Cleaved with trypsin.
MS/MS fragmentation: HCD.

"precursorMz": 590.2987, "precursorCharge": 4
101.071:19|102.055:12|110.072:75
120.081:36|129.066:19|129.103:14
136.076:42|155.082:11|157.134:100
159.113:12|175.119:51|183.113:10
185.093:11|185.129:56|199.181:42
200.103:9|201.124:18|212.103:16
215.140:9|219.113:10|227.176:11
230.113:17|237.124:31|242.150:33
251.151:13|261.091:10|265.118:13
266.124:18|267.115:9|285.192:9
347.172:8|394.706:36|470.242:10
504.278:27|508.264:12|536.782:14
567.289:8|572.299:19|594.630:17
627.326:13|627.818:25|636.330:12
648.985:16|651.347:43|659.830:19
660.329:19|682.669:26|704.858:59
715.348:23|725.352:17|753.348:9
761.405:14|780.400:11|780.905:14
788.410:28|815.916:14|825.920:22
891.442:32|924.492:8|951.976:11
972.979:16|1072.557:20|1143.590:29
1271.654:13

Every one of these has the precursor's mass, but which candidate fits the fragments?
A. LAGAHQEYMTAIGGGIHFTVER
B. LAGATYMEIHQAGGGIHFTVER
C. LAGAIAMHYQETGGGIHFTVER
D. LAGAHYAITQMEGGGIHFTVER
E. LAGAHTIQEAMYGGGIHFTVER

LAGATYMEIHQAGGGIHFTVER, listed as B. Matched b and y ions per candidate: 12 for A, 24 for B, 12 for C, 12 for D and 12 for E.

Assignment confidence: firm, 99%
Matched peaks:
m/z 101.071: immonium Q
m/z 102.055: immonium E
m/z 110.072: immonium H
m/z 120.081: immonium F
m/z 129.066: AG internal
m/z 136.076: immonium Y
m/z 157.134: a_2
m/z 175.119: y_1
m/z 183.113: TV-H2O internal
m/z 185.129: b_2
m/z 200.103: QA internal
m/z 201.124: TV internal
m/z 212.103: GAT-H2O internal
m/z 230.113: GAT internal
m/z 237.124: TY-CO internal
m/z 242.150: b_3
m/z 251.151: IH internal
m/z 261.091: ME internal
m/z 265.118: TY internal
m/z 266.124: HQ internal
m/z 394.706: y_6 2+
m/z 470.242: y_13 3+
m/z 504.278: y_4
m/z 508.264: y_9 2+
m/z 536.782: y_10 2+
m/z 572.299: y_11 2+
m/z 594.630: y_16 3+
m/z 627.326: y_12-H2O 2+
m/z 627.818: y_12-NH3 2+
m/z 636.330: y_12 2+
m/z 648.985: y_17 3+
m/z 651.347: y_5
m/z 682.669: y_18 3+
m/z 704.858: y_13 2+
m/z 725.352: y_20 3+
m/z 761.405: y_14 2+
m/z 788.410: y_6
m/z 825.920: y_15 2+
m/z 891.442: y_16 2+
m/z 972.979: y_17 2+
m/z 1072.557: y_10
m/z 1143.590: y_11
m/z 1271.654: y_12